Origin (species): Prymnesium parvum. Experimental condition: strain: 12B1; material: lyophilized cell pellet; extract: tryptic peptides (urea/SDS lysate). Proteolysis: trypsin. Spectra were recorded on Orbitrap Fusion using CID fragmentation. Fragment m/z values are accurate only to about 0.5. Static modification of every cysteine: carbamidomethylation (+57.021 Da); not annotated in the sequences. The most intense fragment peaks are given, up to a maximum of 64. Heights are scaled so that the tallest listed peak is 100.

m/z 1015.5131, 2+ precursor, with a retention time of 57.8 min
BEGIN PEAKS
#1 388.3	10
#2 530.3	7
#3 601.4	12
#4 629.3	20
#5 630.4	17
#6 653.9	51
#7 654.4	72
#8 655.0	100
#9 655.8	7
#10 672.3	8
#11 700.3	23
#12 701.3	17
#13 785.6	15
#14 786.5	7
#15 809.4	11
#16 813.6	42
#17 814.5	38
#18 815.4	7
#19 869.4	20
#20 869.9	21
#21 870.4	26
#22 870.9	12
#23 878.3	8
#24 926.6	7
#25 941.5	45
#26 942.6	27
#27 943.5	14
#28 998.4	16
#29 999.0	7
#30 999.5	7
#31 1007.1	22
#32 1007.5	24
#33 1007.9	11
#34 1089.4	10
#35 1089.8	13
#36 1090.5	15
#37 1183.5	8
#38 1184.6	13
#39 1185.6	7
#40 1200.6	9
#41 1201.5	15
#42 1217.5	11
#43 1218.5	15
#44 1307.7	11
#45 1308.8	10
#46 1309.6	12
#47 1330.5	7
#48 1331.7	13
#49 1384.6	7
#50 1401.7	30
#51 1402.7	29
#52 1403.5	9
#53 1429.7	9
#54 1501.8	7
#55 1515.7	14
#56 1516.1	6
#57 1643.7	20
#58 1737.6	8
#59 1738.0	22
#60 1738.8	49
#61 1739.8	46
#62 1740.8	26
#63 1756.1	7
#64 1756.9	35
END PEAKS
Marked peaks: 388.3 y4 | 1089.8 y11 | 1217.5 y12 | 1330.5 y13 | 1401.7 y14 | 530.3 b4 | 629.3 b5 | 700.3 b6 | 813.6 b7 | 941.5 b8 | 998.4 b9 | 1183.5 b11 | 1756.1 b16 | 1200.6 y12-NH3 | 1384.6 y14-NH3 | 1738.0 b16-H2O | 1738.8 b16-NH3 | 601.4 a5 | 785.6 a7 | 672.3 a6 or b12^2+ | 942.6 b8 iso1 | 1402.7 y14 iso1 | 1739.8 b16-NH3 iso1
Proposed peptide: MREIVAIQGGQCGNQIGAK
Match probability: 0.99
Also possible: none
Molecular formula: C83H144N28O27S2 | Precursor mass error: -4.0 ppm | Neutral mass: 2029.012 Da